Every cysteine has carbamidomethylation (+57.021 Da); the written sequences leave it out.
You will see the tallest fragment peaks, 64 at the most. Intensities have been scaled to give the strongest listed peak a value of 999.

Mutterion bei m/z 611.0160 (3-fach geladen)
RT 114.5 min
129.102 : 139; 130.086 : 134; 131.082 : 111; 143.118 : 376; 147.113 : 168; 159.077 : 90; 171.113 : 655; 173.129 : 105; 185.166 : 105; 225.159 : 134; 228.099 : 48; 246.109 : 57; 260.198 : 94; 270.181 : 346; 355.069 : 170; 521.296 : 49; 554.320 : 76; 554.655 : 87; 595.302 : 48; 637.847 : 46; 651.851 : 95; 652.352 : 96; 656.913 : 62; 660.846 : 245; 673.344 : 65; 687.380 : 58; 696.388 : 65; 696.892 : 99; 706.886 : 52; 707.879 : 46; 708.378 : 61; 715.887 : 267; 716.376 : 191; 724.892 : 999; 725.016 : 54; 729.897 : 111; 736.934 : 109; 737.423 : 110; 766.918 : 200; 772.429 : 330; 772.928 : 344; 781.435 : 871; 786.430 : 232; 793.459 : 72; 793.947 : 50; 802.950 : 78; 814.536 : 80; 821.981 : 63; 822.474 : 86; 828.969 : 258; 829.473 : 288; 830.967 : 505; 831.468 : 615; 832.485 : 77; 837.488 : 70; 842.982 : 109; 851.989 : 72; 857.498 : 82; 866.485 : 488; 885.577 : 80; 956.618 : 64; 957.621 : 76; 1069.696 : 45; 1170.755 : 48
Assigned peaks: 147.113 (y1), 260.198 (y2), 814.536 (y6), 885.577 (y7), 956.618 (y8), 1069.696 (y9), 1170.755 (y10), 656.913 (y12++), 736.934 (y13++), 793.459 (y14++), 159.077 (b2), 246.109 (b3), 786.430 (b15++), 842.982 (b16++), 129.102 (y1-H2O), 130.086 (y1-NH3), 228.099 (b3-H2O), 131.082 (a2), 957.621 (y8 isotope)
Peptide call: SASLCAATLAAVLWRIK
Conf.: fairly high
Close rivals: -
Formula: C82H139N23O22S
Theoretical neutral mass: 1830.0186 Da
Intensity explained: 16%
Residues whose order the peaks leave open: S1-A2, V12-R15

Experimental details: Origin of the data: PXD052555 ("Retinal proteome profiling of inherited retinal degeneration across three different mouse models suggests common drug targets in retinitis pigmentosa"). Sample from Mus musculus. Recorded for this sample: material: retina; genotype: wild type; health: healthy; time: postnatal day 38; setting: dark rearing to postnatal day 28, then cyclic light rearing for 9 days; sex: male. Proteolysis was carried out with trypsin. Instrument: Q Exactive (fragmentation by HCD).